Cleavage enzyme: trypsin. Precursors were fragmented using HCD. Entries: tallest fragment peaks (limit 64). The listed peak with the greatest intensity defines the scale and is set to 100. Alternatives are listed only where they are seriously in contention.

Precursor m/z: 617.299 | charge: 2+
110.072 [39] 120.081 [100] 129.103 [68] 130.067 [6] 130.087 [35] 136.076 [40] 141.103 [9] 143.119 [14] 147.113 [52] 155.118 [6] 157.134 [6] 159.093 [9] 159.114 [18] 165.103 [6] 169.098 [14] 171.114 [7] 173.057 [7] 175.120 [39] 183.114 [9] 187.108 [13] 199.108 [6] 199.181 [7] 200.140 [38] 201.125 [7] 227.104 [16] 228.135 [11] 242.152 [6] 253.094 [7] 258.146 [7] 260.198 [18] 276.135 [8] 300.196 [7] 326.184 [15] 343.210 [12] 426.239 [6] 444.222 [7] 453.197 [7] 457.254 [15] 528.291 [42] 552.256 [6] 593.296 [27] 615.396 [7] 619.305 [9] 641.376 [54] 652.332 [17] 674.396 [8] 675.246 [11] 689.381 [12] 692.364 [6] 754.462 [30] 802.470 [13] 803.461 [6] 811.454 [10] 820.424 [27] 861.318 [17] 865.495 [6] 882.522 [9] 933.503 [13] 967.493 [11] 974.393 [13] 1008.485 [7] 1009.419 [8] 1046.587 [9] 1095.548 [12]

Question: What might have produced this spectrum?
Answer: N[+0.9840]GSYHDWLLK (confidence 98%)

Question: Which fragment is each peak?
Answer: imm(H) at 110.072, y1-H2O+ at 129.103, y1-NH3+ at 130.087, imm(Y) at 136.076, y1+ at 147.113, imm(W) at 159.093, b2+ at 173.057, y2+ at 260.198, int(HDWL) at 552.256, y5+ at 674.396, b6+ at 675.246, y6+ at 811.454, b7+ at 861.318, b8+ at 974.393

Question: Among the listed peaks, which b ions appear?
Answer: b2, b6, b7 and b8.